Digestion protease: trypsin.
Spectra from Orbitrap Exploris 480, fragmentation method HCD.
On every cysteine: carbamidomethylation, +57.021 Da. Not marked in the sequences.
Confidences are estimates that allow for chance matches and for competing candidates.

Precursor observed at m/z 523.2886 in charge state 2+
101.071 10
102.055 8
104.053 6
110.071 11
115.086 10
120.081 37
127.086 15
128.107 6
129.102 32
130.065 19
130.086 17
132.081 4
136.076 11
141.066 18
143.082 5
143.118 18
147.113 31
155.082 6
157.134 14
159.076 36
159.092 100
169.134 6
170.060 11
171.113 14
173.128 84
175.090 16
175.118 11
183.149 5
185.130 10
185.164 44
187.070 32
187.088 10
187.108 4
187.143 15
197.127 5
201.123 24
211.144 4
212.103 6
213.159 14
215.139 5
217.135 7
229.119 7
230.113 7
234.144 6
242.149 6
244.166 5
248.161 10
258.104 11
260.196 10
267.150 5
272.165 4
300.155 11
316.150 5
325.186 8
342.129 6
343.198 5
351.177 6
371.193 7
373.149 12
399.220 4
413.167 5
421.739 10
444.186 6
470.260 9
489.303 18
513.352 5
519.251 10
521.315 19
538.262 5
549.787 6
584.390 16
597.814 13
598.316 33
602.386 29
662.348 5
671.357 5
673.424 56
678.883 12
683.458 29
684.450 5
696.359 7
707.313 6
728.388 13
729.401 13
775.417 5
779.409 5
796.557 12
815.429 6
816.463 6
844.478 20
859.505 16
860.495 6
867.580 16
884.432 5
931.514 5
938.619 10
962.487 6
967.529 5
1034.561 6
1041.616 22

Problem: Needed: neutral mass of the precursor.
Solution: 1044.563 Da, i.e. (m/z − 1.00728) × 2.

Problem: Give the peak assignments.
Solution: 147.11 is y1; 260.20 is y2; 489.30 is y4; 602.39 is y5; 673.42 is y6; 859.51 is y7; 187.07 is b2; 373.15 is b3; 444.19 is b4; 129.10 is y1-H2O; 130.09 is y1-NH3; 421.74 is y7-NH3(2+); 159.08 is a2; 325.19 is internal LTQ-H2O; 343.20 is internal LTQ; 101.07 is immonium Q; 159.09 is immonium W

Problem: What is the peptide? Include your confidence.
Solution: DAWALTQLK
Posterior probability: 99%
Further peaks fit a co-eluting peptide: SIEETAAAIVALRPK/3 at m/z 523.64, with 201.12 is b2; 244.17 is y2; 513.35 is y4; 584.39 is y5; 683.46 is y6; 867.58 is y8; 938.62 is y9